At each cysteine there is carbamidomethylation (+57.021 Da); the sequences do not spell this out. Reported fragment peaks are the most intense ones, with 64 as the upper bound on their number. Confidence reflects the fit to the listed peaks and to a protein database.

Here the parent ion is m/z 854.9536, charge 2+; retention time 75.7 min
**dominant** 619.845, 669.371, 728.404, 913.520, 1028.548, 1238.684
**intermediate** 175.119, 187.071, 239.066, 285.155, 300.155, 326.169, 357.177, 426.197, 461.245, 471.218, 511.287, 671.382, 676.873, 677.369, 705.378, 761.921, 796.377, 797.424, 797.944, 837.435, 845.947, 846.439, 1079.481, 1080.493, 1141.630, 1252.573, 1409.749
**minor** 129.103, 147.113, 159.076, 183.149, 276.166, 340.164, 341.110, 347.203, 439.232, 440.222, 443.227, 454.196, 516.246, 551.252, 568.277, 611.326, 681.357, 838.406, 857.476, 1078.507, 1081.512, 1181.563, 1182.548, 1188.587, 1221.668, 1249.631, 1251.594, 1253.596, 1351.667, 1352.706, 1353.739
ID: DALGNPIDGKGPINATR (very high, 99%)
Mods: none
Backbone bonds with an ion: 13 of 16
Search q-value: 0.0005
Precursor neutral mass: 1707.893 Da
Peak labels: 1238.684 = y(12) | 913.520 = y(9) | 728.404 = y(7) | 619.845 = y(12)^2 | 1028.548 = y(10) | 175.119 = y(1) | 846.439 = parent-NH3^2 | 471.218 = b(5) | 705.378 = y(14)^2 | 187.071 = b(2) | 300.155 = b(3) | 671.382 = y(6) | 326.169 = int(PID) | 511.287 = int(PIDGK) | 357.177 = b(4) | 796.377 = b(8) | 677.369 = y(13)^2 13C | 461.245 = y(4) | 761.921 = y(15)^2 | 1409.749 = y(14) | 1141.630 = y(11) | 845.947 = parent-H2O^2 | 285.155 = int(LGN) | 676.873 = y(13)^2 | 454.196 = b(5)-NH3 | 159.076 = a(2) | 611.326 = y(12)-NH3^2 | 681.357 = b(7) | 443.227 = a(5) | 276.166 = y(2) | 568.277 = b(6) | 347.203 = y(3)

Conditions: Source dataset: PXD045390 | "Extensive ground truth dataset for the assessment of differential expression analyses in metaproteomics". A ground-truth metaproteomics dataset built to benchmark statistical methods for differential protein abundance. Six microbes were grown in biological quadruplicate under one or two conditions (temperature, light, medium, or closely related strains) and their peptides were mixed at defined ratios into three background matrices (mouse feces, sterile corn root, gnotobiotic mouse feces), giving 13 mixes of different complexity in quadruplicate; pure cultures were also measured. Proteins were proteolysed with trypsin. Acquisition details: instrument Orbitrap Exploris 480, fragmentation HCD.